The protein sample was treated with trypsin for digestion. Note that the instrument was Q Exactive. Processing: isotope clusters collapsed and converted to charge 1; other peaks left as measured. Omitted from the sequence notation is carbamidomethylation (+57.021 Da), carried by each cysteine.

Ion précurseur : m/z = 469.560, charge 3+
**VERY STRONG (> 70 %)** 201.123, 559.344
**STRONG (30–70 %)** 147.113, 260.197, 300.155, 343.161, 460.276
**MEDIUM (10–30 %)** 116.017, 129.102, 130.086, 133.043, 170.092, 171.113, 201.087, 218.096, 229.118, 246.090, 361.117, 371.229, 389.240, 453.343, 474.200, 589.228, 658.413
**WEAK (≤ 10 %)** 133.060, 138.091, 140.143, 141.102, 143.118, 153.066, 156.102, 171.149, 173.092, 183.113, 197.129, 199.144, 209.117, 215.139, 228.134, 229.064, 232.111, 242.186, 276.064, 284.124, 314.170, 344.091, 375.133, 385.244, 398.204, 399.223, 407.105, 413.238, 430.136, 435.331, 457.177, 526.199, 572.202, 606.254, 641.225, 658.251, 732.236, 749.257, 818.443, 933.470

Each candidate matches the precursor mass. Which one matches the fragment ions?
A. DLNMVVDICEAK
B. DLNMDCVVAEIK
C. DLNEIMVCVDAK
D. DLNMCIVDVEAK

Best fit: B
Ion matches (b and y): 5 for A, 13 for B, 3 for C and 5 for D.

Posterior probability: 99%
Fragment assignments:
129.102 → y1-H2O
130.086 → y1-NH3
133.043 → immonium C(cam)
143.118 → internal VA-CO
147.113 → y1
171.113 → internal VA
171.149 → internal VV-CO
173.092 → internal AE-CO
199.144 → internal VV
201.087 → internal AE
201.123 → a2
218.096 → internal NM-CO
228.134 → internal LN
229.118 → b2
242.186 → y2-H2O
246.090 → internal NM
260.197 → y2
276.064 → internal DC
300.155 → internal VAE
314.170 → internal AEI
343.161 → b3
361.117 → internal NMD
371.229 → y3-H2O
375.133 → internal DCV
389.240 → y3
399.223 → internal VVAE
407.105 → internal MDC
413.238 → internal VAEI
457.177 → b4-NH3
460.276 → y4
474.200 → b4
559.344 → y5
572.202 → b5-NH3
589.228 → b5
658.413 → y6
732.236 → b6-NH3
749.257 → b6
818.443 → y7
933.470 → y8